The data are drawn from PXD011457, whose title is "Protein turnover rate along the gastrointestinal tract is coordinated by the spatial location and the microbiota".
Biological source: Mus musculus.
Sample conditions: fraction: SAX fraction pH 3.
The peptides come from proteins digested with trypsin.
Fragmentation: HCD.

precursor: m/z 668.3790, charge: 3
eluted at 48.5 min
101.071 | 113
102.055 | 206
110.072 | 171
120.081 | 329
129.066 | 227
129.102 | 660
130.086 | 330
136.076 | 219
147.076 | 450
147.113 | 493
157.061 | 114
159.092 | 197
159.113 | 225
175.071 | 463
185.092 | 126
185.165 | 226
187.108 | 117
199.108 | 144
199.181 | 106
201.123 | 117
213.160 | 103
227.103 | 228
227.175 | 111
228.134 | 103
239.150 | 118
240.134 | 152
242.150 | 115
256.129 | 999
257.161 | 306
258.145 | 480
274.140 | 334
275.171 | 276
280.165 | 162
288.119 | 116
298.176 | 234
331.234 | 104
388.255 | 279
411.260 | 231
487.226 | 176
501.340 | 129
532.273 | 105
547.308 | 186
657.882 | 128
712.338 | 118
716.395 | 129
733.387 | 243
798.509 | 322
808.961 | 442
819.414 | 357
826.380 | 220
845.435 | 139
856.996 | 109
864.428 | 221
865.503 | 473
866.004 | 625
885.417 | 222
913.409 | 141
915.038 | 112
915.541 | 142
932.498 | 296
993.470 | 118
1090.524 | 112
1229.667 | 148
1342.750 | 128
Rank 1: SSVLSC[Carbamidomethyl]VRSTKPSLLIQK
Match confidence: 90%
Modifications: carbamidomethylation on C6; Elemental formula: C86H155N25O27S; Precursor error: -4.7 ppm; Share of listed intensity explained: 55%; Cleavages seen: 8 of 17; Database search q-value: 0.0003; Source protein: Apolipoprotein B-100 (Apob, E9Q414); Protein positions: 508-525; Order taken from the database: S5-K11, P12-L14
Assignments:
m/z 101.071: imm(Q)
m/z 129.102: y1-H2O
m/z 130.086: y1-NH3
m/z 147.076: a2
m/z 147.113: y1
m/z 157.061: b2-H2O
m/z 175.071: b2
m/z 256.129: b3-H2O
m/z 257.161: y2-H2O
m/z 258.145: y2-NH3
m/z 274.140: b3
m/z 275.171: y2
m/z 280.165: int PSL-H2O
m/z 298.176: int PSL
m/z 388.255: y3
m/z 411.260: int PSLL
m/z 501.340: y4
m/z 798.509: y7
m/z 808.961: y14++
m/z 856.996: y15-NH3++
m/z 865.503: y15++
m/z 866.004: y15++ isotope
m/z 915.038: y16++
m/z 915.541: y16++ isotope
Looks chimeric with: DNTRPGANSPEMWSEAIK (3+), giving y3 331.234, b4 487.226, y5 547.308, b7 712.338, y6 733.387, b8 826.380, y7 864.428, b9 913.409, y8 993.470, y9 1090.524